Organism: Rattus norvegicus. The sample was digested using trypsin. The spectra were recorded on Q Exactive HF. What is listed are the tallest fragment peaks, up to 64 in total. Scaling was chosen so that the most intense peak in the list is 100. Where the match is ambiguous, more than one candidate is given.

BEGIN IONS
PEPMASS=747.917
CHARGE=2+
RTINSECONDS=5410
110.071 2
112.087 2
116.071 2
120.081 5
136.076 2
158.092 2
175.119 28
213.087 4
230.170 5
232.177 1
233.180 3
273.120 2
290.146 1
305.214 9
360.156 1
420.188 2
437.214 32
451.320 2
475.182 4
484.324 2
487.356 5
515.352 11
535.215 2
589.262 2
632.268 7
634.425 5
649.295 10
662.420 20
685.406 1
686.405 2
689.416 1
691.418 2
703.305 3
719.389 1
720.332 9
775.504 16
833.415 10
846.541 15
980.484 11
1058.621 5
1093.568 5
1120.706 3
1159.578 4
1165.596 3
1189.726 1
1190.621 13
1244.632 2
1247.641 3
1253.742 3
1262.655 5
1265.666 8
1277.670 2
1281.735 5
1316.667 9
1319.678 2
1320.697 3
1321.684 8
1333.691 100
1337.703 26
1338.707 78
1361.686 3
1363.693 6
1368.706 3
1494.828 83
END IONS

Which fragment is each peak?
112.09,immonium R-NH3
120.08,immonium F
158.09,y1-NH3
175.12,y1
273.12,y2-NH3
290.15,y2
305.21,cleaved tag
360.16,internal PDF
420.19,y3-NH3
437.21,y3
475.18,internal PDFD
487.36,a2
515.35,b2
535.22,y4-NH3
632.27,y5-NH3
634.43,a3
649.30,y5
662.42,b3
703.31,y6-NH3
720.33,y6
775.50,b4
833.42,y7
846.54,b5
980.48,y8
1058.62,b7
1093.57,y9
1494.83,parent

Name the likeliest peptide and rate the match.
[TMTpro]-PLFLAPDFDR
Confidence: 0.99

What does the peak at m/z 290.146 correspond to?
m/z 290.146 represents y2, namely the last 2 residues (DR), charge 1+.